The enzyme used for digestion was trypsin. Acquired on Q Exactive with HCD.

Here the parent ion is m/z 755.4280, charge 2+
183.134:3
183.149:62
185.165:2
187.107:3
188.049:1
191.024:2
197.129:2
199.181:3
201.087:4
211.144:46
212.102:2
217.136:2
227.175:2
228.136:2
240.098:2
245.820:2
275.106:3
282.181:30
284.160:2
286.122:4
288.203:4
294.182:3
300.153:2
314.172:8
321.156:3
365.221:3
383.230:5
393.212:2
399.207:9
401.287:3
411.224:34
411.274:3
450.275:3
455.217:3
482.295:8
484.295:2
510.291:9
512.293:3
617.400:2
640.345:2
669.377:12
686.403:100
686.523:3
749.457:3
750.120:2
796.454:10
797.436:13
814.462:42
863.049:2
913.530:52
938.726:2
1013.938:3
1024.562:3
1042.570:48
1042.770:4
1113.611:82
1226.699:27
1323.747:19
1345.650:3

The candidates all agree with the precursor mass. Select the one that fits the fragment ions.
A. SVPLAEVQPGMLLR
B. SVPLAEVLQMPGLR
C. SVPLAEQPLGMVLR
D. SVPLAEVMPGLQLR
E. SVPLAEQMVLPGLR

A, which is SVPLAEVQPGMLLR. b and y ion matches: 11 for A, 9 for B, 8 for C, 9 for D and 8 for E.

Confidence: 0.99
Fragment assignments:
mz,ion
183.15,internal PL-CO
187.11,b2+
197.13,internal VP
199.18,internal LL-CO
201.09,internal AE
211.14,internal PL
227.18,internal LL
228.14,internal VQ
282.18,internal PLA
284.16,b3+
286.12,internal PGM
288.20,y2+
300.15,internal AEV
314.17,internal LAE
399.21,internal PGML
401.29,y3+
411.22,internal PLAE
450.28,b5-H2O+
510.29,internal PLAEV
512.29,internal PGMLL
669.38,y6-NH3+
686.40,y6+
797.44,y7-NH3+
814.46,y7+
913.53,y8+
1024.56,y9-H2O+
1042.57,y9+
1113.61,y10+
1226.70,y11+
1323.75,y12+